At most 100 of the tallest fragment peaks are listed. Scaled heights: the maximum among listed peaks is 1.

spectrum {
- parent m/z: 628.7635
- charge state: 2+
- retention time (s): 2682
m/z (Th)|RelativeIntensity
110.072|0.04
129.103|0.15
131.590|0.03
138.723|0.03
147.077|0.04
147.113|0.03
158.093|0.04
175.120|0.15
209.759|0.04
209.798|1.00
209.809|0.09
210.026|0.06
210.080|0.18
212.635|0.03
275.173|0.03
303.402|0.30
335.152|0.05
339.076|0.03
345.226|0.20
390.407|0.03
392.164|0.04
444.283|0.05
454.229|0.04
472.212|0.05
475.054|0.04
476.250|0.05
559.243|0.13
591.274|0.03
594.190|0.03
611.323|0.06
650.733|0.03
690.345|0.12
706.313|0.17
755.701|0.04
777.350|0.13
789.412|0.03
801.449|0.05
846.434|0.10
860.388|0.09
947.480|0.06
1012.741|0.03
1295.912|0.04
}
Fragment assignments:
110.07: imm(H)
147.08: a2
158.09: y1-NH3
175.12: y1
335.15: y2
472.21: y3
559.24: y4
706.31: y5
777.35: y6
860.39: y7-CH4SO
Top hit: SSGTM[+15.9949]AFSHC[+57.0215]R
Confidence: firm
Modifications: oxidation on M5 and carbamidomethylation on C10 | Chemical formula: C49H77N17O18S2 | Monoisotopic mass: 1255.5074 Da | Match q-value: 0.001 | Neutral mass: 1255.512 Da

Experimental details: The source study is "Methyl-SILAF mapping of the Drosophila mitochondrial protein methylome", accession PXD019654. The analysed material came from Drosophila melanogaster. Digestion enzyme: trypsin. Fragmentation type: HCD.